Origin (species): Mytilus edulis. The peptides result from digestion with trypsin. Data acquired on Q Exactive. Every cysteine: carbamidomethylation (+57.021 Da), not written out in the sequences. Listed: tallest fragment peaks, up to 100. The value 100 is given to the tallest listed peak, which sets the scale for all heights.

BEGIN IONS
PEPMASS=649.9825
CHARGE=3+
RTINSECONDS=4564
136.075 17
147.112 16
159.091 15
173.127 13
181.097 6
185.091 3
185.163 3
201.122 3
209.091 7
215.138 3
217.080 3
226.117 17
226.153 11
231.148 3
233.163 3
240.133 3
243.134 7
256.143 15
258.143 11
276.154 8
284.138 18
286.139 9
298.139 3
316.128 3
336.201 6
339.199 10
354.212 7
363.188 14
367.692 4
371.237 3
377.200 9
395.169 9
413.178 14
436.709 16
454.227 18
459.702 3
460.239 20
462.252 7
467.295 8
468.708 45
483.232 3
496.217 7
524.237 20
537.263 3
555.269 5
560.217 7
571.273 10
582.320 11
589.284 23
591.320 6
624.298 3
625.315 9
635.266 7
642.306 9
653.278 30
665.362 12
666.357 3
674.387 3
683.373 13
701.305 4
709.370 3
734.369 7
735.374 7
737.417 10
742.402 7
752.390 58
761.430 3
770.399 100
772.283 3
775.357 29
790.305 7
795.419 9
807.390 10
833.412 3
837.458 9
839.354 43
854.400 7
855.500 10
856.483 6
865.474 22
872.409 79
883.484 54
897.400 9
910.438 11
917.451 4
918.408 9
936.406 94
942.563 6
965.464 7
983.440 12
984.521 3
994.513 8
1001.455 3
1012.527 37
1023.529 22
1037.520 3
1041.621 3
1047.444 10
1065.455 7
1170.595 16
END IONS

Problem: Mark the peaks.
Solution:
147.11 y1 +K
276.15 y2 +E
377.20 y3 +T
524.24 y4 +M(ox)
653.28 y5 +E
839.35 y6 +W
936.41 y7 +P
468.71 y7^2
1065.46 y8 +E
226.15 b2 +KP
354.21 b3 +Q
467.30 b4 +L
582.32 b5 +D
683.37 b6 +T
770.40 b7 +S
883.48 b8 +I
1012.53 b9 +E
258.14 y2-18
460.24 y4-64
589.28 y5-64
635.27 y5-18
775.36 y6-64
872.41 y7-64
918.41 y7-18
436.71 y7-64^2
459.70 y7-18^2
1001.46 y8-64
1047.44 y8-18
336.20 b3-18
665.36 b6-18
752.39 b7-18
865.47 b8-18
994.51 b9-18
742.40 a7
173.13 internal SI-28
201.12 internal SI
215.14 internal IE-28
217.08 internal DT
226.12 internal PQ
243.13 internal IE
256.14 internal PW-28
284.14 internal PW
316.13 internal WE
339.20 internal PQL
395.17 internal EPW-18
413.18 internal EPW
454.23 internal PQLD
560.22 internal PWEM(ox)
642.31 internal PQLDTS
790.31 internal PWEM(ox)TE
159.09 immonium W

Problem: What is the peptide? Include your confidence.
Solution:
1. KPQLDTSIEPWEM(ox)TEK, firm, 99%